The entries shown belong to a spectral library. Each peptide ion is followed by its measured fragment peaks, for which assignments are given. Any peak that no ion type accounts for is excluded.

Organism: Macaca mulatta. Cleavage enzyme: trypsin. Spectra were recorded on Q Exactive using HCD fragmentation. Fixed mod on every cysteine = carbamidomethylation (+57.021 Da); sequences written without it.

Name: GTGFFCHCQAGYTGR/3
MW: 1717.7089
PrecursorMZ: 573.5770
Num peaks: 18
110.072 40 immonium H
120.081 100 immonium F
131.082 43 a2
133.043 15 immonium C(cam)
136.076 14 immonium Y
141.066 16 b2-H2O
159.076 30 b2
175.119 26 y1
198.086 9 b3-H2O
298.095 12 int CH
352.163 8 int GFF
525.231 39 y9 2+
553.271 32 y5
605.246 34 y10 2+
624.308 30 y6
678.779 16 y11 2+
780.824 39 y13 2+
912.401 32 y8
Match confidence: almost certain, 99%

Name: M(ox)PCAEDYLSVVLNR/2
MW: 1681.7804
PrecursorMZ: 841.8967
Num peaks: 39
133.043 22 immonium C(cam)
136.076 9 immonium Y
175.119 28 y1
181.097 31 b2-CH4SO
187.109 10 int SV
204.081 12 int CA-CO
217.100 21 a2
232.075 16 int CA
245.095 40 b2
258.090 18 int PC
272.136 10 y2-NH3
289.162 31 y2
329.130 11 int PCA
341.127 27 b3-CH4SO
361.118 10 int CAE
387.115 11 b3-H2O
402.246 57 y3
405.125 32 b3
412.167 10 b4-CH4SO
458.168 12 int PCAE
476.163 20 b4
501.314 74 y4
541.207 8 b5-CH4SO
573.198 14 int PCAED
600.383 26 y5
605.205 9 b5
656.232 12 b6-CH4SO
687.414 100 y6
702.220 7 b6-H2O
720.230 12 b6
768.375 29 y13 2+
800.497 63 y7
809.898 95 parent-CH4SO 2+
832.891 53 parent-H2O 2+
963.562 54 y8
1078.588 64 y9
1207.630 56 y10
1278.669 71 y11
1438.700 28 y12
Match confidence: almost certain, 99%